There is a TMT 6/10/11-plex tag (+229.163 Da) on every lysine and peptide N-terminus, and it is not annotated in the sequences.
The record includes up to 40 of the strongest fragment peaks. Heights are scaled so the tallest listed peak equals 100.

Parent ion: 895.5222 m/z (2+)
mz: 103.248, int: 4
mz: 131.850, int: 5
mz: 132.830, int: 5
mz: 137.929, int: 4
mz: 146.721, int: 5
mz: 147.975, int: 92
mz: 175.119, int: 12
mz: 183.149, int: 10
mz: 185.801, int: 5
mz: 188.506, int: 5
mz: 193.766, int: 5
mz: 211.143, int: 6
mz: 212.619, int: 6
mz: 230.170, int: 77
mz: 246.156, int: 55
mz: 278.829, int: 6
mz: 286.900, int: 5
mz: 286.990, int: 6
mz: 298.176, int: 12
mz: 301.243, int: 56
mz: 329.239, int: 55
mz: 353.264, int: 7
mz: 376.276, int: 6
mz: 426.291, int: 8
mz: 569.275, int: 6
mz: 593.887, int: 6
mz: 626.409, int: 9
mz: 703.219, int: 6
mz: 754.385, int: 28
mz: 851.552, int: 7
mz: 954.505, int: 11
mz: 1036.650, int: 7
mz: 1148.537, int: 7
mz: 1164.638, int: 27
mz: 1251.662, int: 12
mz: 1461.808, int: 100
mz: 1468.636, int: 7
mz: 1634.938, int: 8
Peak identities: 1461.808 -> y15, 230.170 -> whole tag, 301.243 -> a1, 246.156 -> y2, 329.239 -> b1, 754.385 -> y8, 1164.638 -> y12, 175.119 -> y1, 298.176 -> PLS internal, 1251.662 -> y13, 954.505 -> y10, 183.149 -> PL-CO internal, 626.409 -> b4, 426.291 -> b2, 211.143 -> PL internal
Proposed peptide: VPLSPLSLPAGPADAR
Conf.: confident, 99%
PTMs: only the fixed ones; Formula: C78[13C]4H137N20[15N]O23; Calculated monoisotopic mass: 1789.0301 Da; Precursor mass error: -0.1 ppm; Backbone bonds with an ion: 8 of 15; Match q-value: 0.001; Observed mass: 1789.030 Da

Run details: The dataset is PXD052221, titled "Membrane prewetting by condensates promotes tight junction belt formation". Organism(s): Canis lupus familiaris. Recorded for this sample: strain: MDCK-II. The digestion used trypsin. The data come from Orbitrap Fusion Lumos.